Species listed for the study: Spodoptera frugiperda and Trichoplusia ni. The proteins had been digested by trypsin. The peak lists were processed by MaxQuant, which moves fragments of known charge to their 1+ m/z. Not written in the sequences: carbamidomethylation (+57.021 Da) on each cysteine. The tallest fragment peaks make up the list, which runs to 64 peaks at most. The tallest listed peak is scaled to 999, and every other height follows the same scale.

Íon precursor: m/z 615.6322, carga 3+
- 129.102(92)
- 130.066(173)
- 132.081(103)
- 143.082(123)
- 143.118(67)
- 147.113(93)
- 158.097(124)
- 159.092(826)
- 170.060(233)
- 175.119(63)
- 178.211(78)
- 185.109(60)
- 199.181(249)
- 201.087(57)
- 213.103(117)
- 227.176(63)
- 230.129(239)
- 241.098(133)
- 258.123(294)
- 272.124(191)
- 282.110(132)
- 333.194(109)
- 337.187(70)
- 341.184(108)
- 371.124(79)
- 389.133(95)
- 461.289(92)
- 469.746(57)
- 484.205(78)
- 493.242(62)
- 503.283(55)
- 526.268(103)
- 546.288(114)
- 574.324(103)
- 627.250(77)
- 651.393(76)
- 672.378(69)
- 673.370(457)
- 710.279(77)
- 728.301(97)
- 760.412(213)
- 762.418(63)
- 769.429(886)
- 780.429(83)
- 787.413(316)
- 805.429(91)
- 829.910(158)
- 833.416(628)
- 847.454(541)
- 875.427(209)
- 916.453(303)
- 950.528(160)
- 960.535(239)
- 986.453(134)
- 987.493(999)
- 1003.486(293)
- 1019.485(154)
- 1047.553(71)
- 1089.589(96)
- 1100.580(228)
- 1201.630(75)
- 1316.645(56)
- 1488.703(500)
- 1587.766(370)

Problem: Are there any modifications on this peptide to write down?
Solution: No reportable modification.

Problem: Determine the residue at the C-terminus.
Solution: K (lysine).

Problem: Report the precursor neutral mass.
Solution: Result 1843.875 Da; calc: (m/z − 1.00728) × 3.

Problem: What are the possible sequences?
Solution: WAVGDDTIAENPDKWK [99%]

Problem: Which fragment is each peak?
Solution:
987.493,y8
159.092,W immonium
1488.703,y13
673.370,y5
1587.766,y14
787.413,y6
916.453,y7
258.123,b2
230.129,a2
1100.580,y9
272.124,internal-VGD
829.910,y15^2+
333.194,y2
341.184,internal-PDK
389.133,internal-GDDT
147.113,y1
129.102,y1-18
461.289,y3
1201.630,y10
337.187,y5^2+
201.087,internal-AE
1316.645,y11